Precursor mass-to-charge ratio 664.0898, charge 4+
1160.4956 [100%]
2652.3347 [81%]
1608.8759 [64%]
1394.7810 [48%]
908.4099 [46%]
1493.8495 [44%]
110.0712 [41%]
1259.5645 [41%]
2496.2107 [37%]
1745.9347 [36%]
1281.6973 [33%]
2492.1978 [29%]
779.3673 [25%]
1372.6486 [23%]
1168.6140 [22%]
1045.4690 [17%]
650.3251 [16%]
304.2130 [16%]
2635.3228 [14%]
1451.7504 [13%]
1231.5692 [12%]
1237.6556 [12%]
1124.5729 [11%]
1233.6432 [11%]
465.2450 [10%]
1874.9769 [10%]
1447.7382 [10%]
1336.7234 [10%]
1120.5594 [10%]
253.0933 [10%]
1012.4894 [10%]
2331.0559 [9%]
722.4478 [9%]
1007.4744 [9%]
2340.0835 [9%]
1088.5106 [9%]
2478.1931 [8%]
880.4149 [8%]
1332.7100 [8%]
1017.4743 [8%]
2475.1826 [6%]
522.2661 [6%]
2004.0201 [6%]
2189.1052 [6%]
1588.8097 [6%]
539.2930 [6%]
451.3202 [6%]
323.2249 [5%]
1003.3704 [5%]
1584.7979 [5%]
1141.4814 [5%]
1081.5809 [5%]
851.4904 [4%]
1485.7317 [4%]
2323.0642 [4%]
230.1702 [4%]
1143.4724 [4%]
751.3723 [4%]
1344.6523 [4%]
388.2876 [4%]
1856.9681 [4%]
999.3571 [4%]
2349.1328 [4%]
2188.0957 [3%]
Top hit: [+304.2071]-C[+57.0215]GQEEHDVLLSTEEDRK[+304.2071]
How sure: 0.99
Competing matches: n/a
Monoisotopic mass: 2652.3310 Da; Share of listed intensity explained: 66%; Bonds covered: 15 of 16; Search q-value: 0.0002; Precursor neutral mass: 2652.330 Da; Stretches of unproven order: T12-E13
Peak annotations:
451.3202: y1
304.2130: y2^2+
722.4478: y3
851.4904: y4
1081.5809: y6
1168.6140: y7
1281.6973: y8
1394.7810: y9
1493.8495: y10
1608.8759: y11
1745.9347: y12
1874.9769: y13
2004.0201: y14
2189.1052: y16
465.2450: b1
522.2661: b2
650.3251: b3
779.3673: b4
908.4099: b5
1045.4690: b6
1160.4956: b7
1259.5645: b8
1372.6486: b9
1485.7317: b10
1856.9681: y13-H2O
1143.4724: b7-NH3
751.3723: a4
880.4149: a5
1017.4743: a6
1231.5692: a8
1344.6523: a9
253.0933: int HD
110.0712: H immonium

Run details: Sample from Rattus norvegicus. Conditions of this sample: material: hippocampus; time: aged (70 weeks old at start); tmt mix: ethanol gavage and water gavage rats; fraction: 9. Cleaved with trypsin. The mass spectrometer used for acquisition was Q Exactive HF.